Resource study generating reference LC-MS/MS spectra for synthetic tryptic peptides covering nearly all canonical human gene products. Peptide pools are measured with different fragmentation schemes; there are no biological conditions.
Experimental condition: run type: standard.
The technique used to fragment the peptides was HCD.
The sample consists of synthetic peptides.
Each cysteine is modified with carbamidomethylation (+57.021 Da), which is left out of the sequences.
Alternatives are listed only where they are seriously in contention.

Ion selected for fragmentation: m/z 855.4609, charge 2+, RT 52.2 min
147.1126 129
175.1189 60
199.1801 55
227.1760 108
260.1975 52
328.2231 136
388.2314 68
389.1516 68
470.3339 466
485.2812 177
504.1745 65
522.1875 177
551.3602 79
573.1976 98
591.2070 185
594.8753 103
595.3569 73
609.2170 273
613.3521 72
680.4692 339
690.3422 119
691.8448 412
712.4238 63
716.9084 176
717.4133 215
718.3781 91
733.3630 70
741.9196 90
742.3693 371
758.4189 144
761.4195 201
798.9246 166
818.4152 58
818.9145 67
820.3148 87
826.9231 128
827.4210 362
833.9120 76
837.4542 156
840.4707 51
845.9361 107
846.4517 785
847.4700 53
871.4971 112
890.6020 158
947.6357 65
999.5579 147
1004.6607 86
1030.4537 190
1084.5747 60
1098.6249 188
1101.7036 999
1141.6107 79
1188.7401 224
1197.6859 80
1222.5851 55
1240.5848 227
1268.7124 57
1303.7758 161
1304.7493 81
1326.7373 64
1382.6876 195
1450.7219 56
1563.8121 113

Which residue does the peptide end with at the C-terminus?
Lysine, i.e. K.

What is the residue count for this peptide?
It contains 17 residues.

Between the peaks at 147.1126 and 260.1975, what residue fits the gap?
It works out to 113.0849, which fits leucine or isoleucine (L/I) (residue mass 113.0841).

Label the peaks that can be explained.
147.11 y1 +K; 260.20 y2 +L; 470.33 y4 +PL; 680.47 y6 +PL; 890.60 y8 +PL; 947.64 y9 +G; 1004.66 y10 +G; 1101.70 y11 +P; 551.36 y11++; 1188.74 y12 +S; 594.88 y12++; 1303.78 y13 +D; 761.42 y15++ +SM; 522.19 b5; 609.22 b6 +S; 820.31 b9 +PGG; 1030.45 b11 +PL; 1240.58 b13 +PL; 1450.72 b15 +PL; 1563.81 b16 +L; 389.15 b4-H2O; 504.17 b5-H2O; 591.21 b6-H2O; 1222.59 b13-H2O; 846.45 parent-H2O++; 199.18 int. LL-CO; 227.18 int. LL

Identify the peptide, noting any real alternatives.
TSSMDSPGGPLPLPLLK 0.99

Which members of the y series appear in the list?
y1, y2, y4, y6, y8, y9, y10, y11, y12, y13 and y15.

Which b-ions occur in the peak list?
b5, b6, b9, b11, b13, b15 and b16.

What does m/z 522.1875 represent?
m/z 522.1875 is due to b5, that is, the first 5 residues (TSSMD), charge 1+.